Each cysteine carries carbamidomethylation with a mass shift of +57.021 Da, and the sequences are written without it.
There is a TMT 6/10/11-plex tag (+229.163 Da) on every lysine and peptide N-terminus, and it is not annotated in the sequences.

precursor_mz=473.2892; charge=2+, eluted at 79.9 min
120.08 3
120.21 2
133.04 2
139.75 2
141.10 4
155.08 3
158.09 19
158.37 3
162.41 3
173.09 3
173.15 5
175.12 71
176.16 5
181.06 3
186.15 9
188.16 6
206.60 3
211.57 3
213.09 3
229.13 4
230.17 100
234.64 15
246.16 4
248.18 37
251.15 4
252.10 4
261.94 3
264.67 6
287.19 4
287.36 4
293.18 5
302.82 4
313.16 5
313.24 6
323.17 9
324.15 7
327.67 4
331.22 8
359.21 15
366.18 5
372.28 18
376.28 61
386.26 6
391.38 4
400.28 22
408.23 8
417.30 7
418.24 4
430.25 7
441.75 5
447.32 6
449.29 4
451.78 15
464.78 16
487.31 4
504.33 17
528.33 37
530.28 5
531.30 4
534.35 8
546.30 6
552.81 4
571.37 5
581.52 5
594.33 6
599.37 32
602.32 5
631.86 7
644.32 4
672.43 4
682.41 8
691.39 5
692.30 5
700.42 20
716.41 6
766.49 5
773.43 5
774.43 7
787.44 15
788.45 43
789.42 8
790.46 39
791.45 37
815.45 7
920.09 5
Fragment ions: y(1) +R = 175.12; y(2) +A = 246.16; y(4) +AT = 418.24; y(5) +Q = 546.30; b(1) +G = 287.19; b(2) +L = 400.28; b(3) +Q = 528.33; b(4) +A = 599.37; b(5) +T = 700.42; y(1)-NH3 = 158.09; y(2)-NH3 = 229.13; b(5)-H2O = 682.41; a(2) = 372.28; a(4) = 571.37; precursor-NH3²⁺ = 464.78; cleaved tag = 230.17
Assignment: GLQATAR
Probability correct: 98%
PTMs: only the fixed ones
Cleavages seen: 6 of 6
Protein match: Laminin subunit alpha-5 (LAMA5, O15230)
Protein positions: 3307-3313
Precursor neutral mass: 944.564 Da

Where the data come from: The sample under study is from Homo sapiens. Proteogenomic study of lung adenocarcinoma in never-smokers lacking EGFR and ALK alterations, integrating genome, transcriptome and TMT-based proteome and phosphoproteome of tumors and adjacent normal tissue. Tumors were classified into proliferation, immune, angiogenesis and metabolism subgroups with distinct outcomes. Each run is one high-pH fraction of a TMT 10-plex set mixing several patients' samples. Recorded for this sample: material: lung tissue; clinical group: never-smoker lung adenocarcinoma without EGFR or ALK alteration; extract: tryptic peptides, high-pH reversed-phase fraction, global proteome; fraction: 16. Proteins were cut into peptides with trypsin. MS2 spectra: HCD, acquired on Q Exactive.